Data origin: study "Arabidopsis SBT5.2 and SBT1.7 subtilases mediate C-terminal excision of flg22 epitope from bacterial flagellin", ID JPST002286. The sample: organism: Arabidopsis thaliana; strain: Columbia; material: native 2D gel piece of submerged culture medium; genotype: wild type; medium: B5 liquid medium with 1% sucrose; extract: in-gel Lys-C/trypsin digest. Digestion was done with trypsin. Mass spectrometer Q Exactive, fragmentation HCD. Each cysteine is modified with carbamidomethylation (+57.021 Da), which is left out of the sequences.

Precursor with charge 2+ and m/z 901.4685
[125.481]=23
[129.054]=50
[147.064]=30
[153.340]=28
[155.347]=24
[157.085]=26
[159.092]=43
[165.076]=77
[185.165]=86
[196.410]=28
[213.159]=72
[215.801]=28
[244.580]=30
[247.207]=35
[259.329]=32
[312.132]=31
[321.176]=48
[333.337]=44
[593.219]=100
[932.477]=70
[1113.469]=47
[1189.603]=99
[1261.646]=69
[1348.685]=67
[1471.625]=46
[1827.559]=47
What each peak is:
321.18 y3
932.48 y8
1189.60 y11
213.16 b2
185.17 a2
Proposed peptides:
1) LVAGNSAGTVTAYYLSSK: low, 60%